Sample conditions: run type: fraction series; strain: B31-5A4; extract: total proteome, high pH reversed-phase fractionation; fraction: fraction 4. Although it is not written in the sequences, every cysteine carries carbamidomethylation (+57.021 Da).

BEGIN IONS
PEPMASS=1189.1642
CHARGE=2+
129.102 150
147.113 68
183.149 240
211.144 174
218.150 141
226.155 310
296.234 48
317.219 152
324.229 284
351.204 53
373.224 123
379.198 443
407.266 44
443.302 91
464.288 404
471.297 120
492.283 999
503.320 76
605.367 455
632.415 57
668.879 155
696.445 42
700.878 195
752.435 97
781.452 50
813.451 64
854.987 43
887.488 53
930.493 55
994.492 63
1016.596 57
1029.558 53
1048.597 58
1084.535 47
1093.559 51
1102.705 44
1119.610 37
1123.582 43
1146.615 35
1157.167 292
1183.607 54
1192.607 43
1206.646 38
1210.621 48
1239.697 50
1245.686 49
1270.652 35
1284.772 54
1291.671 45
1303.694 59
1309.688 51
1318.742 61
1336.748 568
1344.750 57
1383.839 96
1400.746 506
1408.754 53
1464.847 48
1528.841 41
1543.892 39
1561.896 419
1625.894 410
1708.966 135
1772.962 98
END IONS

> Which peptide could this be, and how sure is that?
[Gln->pyro-Glu]-QAVPLLFPKPPIVGTGM[Oxidation]ESVVAK, almost certain

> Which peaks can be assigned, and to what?
b5 = 492.283, y14-CH4SO = 1336.748, y14 = 1400.746, b6 = 605.367, b4 = 379.198, y16-CH4SO = 1561.896, y16 = 1625.894, a5 = 464.288, internal PK = 226.155, p-CH4SO^2 = 1157.167, internal PLL = 324.229, internal PL-CO = 183.149, y14^2 = 700.878, internal PL = 211.144, y14-CH4SO^2 = 668.879, y3 = 317.219, y1-H2O = 129.102, y2 = 218.150, y17-CH4SO = 1708.966, internal FPK = 373.224, internal PLLF = 471.297, y17 = 1772.962, b7 = 752.435, b13 = 1383.839, y5 = 503.320, y1 = 147.113, y16^2 = 813.451, y10 = 994.492, y13 = 1303.694, y20^2 = 1048.597, y20-CH4SO^2 = 1016.596, internal PKPPIV = 632.415, y10-CH4SO = 930.493, b12 = 1284.772, a4 = 351.204, y11-CH4SO = 1029.558, y11 = 1093.559, y16-CH4SO^2 = 781.452, y13-CH4SO = 1239.697, y15-CH4SO = 1464.847, internal PPIV = 407.266, internal PLLFPK = 696.445, y15 = 1528.841, y12 = 1206.646

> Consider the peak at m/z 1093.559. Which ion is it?
The ion observed at m/z 1093.559 is y11. It represents the last 11 residues (VGTGMESVVAK), charge 1+.

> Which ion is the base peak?
The ion at m/z 492.283 is b5, corresponding to the first 5 residues (QAVPL), charge 1+.

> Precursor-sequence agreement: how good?
Expected m/z 1189.1636; deviation +0.5 ppm.

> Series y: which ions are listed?
y1, y2, y3, y5, y10, y11, y12, y13, y14, y15, y16, y17 and y20.